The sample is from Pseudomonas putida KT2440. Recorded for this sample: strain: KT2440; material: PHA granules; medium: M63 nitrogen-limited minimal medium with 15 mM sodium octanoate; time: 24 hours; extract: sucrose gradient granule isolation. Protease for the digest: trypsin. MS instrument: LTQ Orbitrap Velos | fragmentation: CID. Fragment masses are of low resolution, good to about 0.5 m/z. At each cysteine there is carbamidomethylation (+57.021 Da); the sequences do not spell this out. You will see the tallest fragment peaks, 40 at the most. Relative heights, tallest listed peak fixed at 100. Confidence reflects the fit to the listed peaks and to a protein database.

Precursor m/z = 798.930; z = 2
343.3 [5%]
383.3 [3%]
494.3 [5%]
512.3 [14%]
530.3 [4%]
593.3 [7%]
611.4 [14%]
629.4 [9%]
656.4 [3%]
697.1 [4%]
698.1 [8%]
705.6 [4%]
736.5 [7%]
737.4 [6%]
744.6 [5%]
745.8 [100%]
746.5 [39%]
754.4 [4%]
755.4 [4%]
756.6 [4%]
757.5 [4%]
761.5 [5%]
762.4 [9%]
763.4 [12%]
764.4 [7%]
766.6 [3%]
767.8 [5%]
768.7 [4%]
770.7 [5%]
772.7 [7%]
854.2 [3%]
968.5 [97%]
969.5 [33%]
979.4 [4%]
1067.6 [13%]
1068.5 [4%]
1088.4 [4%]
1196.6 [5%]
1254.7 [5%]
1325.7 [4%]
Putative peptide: SVTLEVPAGSELAAPR (99%)
PTMs: none
Calculated mass: 1595.8519 Da
Share of listed intensity explained: 53%
Bonds covered: 7 of 15
Protein: histidine kinase (PP_3421, Q88HD9)
Protein positions: 7-22
Measured neutral mass: 1595.845 Da
Order not shown by the fragments: V2-L4, P7-S10, E11-A13, P15-R16
Peak labels:
m/z 968.5: y10
m/z 746.5: y15-H2O++
m/z 969.5: y10 13C
m/z 512.3: b5-H2O
m/z 611.4: b6-H2O
m/z 1067.6: y11
m/z 629.4: b6
m/z 1254.7: b13
m/z 1196.6: y12
m/z 343.3: y3
m/z 1068.5: y11 13C
m/z 1325.7: b14
m/z 755.4: y15++
m/z 530.3: b5
m/z 656.4: y6
m/z 383.3: b4-H2O